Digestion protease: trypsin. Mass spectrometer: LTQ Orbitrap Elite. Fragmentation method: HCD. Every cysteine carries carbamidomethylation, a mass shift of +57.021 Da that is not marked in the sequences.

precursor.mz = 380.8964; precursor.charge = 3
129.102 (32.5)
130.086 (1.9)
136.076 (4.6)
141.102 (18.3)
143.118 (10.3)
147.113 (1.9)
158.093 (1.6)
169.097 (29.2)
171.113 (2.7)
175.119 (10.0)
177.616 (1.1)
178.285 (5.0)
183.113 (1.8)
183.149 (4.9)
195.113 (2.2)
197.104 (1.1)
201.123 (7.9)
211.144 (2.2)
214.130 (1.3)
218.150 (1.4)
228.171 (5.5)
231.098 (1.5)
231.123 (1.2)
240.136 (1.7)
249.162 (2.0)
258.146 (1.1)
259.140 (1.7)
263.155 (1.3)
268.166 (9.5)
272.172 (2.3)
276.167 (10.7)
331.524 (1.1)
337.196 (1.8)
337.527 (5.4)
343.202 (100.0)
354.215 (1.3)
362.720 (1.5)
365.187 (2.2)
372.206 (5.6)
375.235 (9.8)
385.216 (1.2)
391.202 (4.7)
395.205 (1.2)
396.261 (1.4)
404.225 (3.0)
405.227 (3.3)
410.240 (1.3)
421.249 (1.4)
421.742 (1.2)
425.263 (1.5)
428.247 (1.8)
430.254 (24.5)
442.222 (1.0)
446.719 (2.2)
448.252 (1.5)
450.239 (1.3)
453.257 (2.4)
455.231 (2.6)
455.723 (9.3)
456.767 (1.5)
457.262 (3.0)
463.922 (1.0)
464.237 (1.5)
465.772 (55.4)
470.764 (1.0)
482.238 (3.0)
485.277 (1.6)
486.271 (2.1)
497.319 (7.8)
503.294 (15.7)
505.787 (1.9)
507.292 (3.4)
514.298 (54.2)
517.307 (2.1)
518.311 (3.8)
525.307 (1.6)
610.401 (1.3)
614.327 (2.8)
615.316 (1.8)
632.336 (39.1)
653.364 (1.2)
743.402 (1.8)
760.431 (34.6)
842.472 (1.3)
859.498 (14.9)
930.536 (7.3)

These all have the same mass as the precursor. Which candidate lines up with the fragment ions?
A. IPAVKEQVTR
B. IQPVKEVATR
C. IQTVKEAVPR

Option A: IPAVKEQVTR.

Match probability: 0.99
Fragment annotation: 141.102 int. PA-CO, 143.118 int. AV-CO, 158.093 y1-NH3, 169.097 int. PA, 171.113 int. AV, 175.119 y1, 183.113 int. VT-H2O, 183.149 a2, 201.123 int. VT, 211.144 b2, 228.171 int. VK, 240.136 int. KE-H2O, 258.146 int. KE, 259.140 y2-NH3, 268.166 int. PAV, 276.167 y2, 343.202 y9^3+, 372.206 y6-NH3^2+, 375.235 y3, 396.261 int. PAVK, 421.249 y7-H2O^2+, 421.742 y7-NH3^2+, 428.247 int. AVKE, 430.254 y7^2+, 456.767 y8-H2O^2+, 457.262 y8-NH3^2+, 465.772 y8^2+, 486.271 y4-NH3, 503.294 y4, 505.787 y9-NH3^2+, 514.298 y9^2+, 525.307 int. PAVKE, 614.327 y5-H2O, 615.316 y5-NH3, 632.336 y5, 653.364 int. PAVKEQ, 743.402 y6-NH3, 760.431 y6, 842.472 y7-NH3, 859.498 y7, 930.536 y8